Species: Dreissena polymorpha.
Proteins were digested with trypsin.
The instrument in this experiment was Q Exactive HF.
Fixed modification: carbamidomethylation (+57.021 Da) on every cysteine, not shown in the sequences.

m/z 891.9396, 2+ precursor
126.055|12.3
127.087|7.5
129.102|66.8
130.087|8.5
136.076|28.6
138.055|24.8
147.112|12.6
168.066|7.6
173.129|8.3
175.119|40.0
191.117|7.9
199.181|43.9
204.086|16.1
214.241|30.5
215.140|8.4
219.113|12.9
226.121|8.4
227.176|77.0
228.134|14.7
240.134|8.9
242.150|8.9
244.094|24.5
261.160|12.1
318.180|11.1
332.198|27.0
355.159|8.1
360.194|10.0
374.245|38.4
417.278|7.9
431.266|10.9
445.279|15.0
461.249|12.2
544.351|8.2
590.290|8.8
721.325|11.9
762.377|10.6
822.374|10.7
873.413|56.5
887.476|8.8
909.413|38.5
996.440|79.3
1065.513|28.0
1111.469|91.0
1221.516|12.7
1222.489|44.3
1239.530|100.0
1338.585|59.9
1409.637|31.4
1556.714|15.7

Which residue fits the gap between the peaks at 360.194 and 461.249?
The residue matching the gap of 101.055 is threonine (T), residue mass 101.048.

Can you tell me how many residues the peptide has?
It contains 16 residues.

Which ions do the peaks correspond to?
1239.530 y11; 1111.469 y10; 996.440 y9; 227.176 b2; 1338.585 y12; 1222.489 y11-NH3; 199.181 a2; 175.119 y1; 909.413 y8; 374.245 b3; 1409.637 y13; 332.198 LFA internal; 244.094 QD internal; 1556.714 y14; 445.279 b4; 228.134 VQ internal; 219.113 FA internal; 1221.516 y11-H2O; 461.249 y4; 261.160 LF internal; 721.325 y6; 318.180 FAV internal; 431.266 LFAV internal; 822.374 y7; 360.194 y3; 590.290 y5; 544.351 b5; 191.117 FA-CO internal

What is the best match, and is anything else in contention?
LLFAVQDSSTMETANR [almost certain]

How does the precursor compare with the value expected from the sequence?
The calculated m/z comes out at 891.9382, for an error of +1.6 ppm.

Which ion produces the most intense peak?
m/z 1239.530 is labelled y11, which refers to the last 11 residues (QDSSTMETANR), charge 1+.